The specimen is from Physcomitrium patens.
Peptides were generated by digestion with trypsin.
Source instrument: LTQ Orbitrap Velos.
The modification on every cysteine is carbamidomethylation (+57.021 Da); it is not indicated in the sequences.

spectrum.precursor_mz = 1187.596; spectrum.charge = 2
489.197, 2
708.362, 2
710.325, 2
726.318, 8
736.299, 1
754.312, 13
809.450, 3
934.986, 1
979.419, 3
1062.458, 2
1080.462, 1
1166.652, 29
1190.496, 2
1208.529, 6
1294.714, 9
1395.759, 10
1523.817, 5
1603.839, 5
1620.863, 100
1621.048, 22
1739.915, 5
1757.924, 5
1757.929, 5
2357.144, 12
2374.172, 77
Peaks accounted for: 809.45 y7+; 1166.65 y10+ +PFL; 1294.71 y11+ +Q; 1395.76 y12+ +T; 1523.82 y13+ +Q; 1620.86 y14+ +P; 1757.93 y15+ +H; 489.20 b4+; 754.31 b6+ +QH; 979.42 b8+ +PQ; 1080.46 b9+ +T; 1208.53 b10+ +Q; 1603.84 y14-NH3+; 1739.92 y15-H2O+; 934.99 y16-NH3++; 736.30 b6-H2O+; 1062.46 b9-H2O+; 726.32 a6+; 2374.17 precursor+
Rank 1: (pyro)-QTFEQHPQTQPFLTSALYVR (high)
Calculated mass: 2373.1753 Da
Share of listed intensity explained: 86%
Bond coverage: 8 of 19
From protein: Red chlorophyll catabolite reductase (LOC112292462, A0A2K1JBT6)
Protein positions: 221-240
Species: Physcomitrium patens
Measured neutral mass: 2373.177 Da
Residues whose order the peaks leave open: Q1-E4, P11-L13, T14-R20